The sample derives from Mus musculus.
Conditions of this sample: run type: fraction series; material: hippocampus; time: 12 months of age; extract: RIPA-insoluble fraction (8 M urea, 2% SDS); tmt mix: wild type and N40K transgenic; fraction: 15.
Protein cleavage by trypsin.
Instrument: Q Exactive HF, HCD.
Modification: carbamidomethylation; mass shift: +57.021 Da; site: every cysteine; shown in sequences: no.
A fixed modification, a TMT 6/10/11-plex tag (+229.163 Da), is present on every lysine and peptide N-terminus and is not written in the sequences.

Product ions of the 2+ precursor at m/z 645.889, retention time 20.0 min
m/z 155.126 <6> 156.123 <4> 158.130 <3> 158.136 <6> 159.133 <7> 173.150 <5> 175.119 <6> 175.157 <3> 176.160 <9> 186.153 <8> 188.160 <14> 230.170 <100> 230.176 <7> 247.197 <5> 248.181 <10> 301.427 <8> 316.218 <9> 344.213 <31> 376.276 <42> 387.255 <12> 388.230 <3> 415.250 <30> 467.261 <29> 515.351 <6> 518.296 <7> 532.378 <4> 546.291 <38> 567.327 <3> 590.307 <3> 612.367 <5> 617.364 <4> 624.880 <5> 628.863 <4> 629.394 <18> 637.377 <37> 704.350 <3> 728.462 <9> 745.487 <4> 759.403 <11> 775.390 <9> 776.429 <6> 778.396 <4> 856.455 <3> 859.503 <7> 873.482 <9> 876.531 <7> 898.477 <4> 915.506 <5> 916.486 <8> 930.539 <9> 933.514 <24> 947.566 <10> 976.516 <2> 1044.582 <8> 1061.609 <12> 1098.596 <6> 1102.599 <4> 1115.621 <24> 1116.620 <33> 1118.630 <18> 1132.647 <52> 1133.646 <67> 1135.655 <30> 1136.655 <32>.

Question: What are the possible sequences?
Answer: NAMVNRK (secure)

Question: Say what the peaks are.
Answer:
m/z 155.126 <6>[unknown] 156.123 <4>[unknown] 158.130 <3>[unknown] 158.136 <6>[unknown] 159.133 <7>[unknown] 173.150 <5>[unknown] 175.119 <6>[unknown] 175.157 <3>[unknown] 176.160 <9>[unknown] 186.153 <8>[unknown] 188.160 <14>[unknown] 230.170 <100>[cleaved tag] 230.176 <7>[unknown] 247.197 <5>[unknown] 248.181 <10>[unknown] 301.427 <8>[unknown] 316.218 <9>[a1] 344.213 <31>[b1] 376.276 <42>[y1] 387.255 <12>[a2] 388.230 <3>[unknown] 415.250 <30>[b2] 467.261 <29>[unknown] 515.351 <6>[y2-NH3] 518.296 <7>[a3] 532.378 <4>[y2] 546.291 <38>[b3] 567.327 <3>[unknown] 590.307 <3>[unknown] 612.367 <5>[unknown] 617.364 <4>[unknown] 624.880 <5>[unknown] 628.863 <4>[unknown] 629.394 <18>[y3-NH3] 637.377 <37>[p-NH3++] 704.350 <3>[unknown] 728.462 <9>[y4-NH3] 745.487 <4>[y4] 759.403 <11>[b5] 775.390 <9>[unknown] 776.429 <6>[unknown] 778.396 <4>[unknown] 856.455 <3>[unknown] 859.503 <7>[y5-NH3] 873.482 <9>[unknown] 876.531 <7>[y5] 898.477 <4>[b6-NH3] 915.506 <5>[b6] 916.486 <8>[unknown] 930.539 <9>[y6-NH3] 933.514 <24>[unknown] 947.566 <10>[y6] 976.516 <2>[unknown] 1044.582 <8>[unknown] 1061.609 <12>[unknown] 1098.596 <6>[unknown] 1102.599 <4>[unknown] 1115.621 <24>[unknown] 1116.620 <33>[unknown] 1118.630 <18>[unknown] 1132.647 <52>[unknown] 1133.646 <67>[unknown] 1135.655 <30>[unknown] 1136.655 <32>[unknown].

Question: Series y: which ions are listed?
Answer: y1, y2, y4, y5 and y6.

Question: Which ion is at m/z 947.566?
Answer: m/z 947.566 = y6; the last 6 residues (AMVNRK), charge 1+.

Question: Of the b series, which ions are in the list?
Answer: b1, b2, b3, b5 and b6.